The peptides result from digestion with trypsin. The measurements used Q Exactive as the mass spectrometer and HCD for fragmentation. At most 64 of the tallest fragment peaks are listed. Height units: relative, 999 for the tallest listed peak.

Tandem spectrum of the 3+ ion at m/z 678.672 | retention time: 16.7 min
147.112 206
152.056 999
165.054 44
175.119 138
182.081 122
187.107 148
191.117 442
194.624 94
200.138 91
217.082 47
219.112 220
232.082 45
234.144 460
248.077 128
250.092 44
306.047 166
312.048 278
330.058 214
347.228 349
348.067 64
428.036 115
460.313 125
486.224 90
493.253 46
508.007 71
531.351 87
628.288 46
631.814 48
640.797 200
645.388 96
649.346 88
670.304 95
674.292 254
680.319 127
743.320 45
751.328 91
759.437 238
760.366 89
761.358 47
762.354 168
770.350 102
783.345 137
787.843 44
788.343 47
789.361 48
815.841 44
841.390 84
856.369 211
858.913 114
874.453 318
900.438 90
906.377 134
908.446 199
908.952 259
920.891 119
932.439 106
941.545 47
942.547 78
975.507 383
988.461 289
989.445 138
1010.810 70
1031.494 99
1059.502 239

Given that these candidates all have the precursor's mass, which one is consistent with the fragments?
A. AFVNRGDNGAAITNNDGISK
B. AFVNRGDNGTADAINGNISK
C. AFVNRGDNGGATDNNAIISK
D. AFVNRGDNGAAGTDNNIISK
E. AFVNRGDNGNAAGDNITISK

C, peptide AFVNRGDNGGATDNNAIISK. Counting the matched b and y ions gives 7 for A, 7 for B, 16 for C, 9 for D and 8 for E.

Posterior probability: 0.99
Fragment annotation: 234.144: y2; 191.117: a2; 975.507: y9; 347.228: y3; 874.453: y8; 988.461: b10; 908.952: y18 2+ isotope; 1059.502: b11; 759.437: y7; 219.112: b2; 147.112: y1; 908.446: y18 2+; 460.313: y4; 858.913: y17 2+; 1031.494: a11; 645.388: y6; 486.224: b10-NH3 2+; 760.366: b7; 531.351: y5; 788.343: b16 2+ isotope; 217.082: int TD; 743.320: b15-H2O 2+; 787.843: b16 2+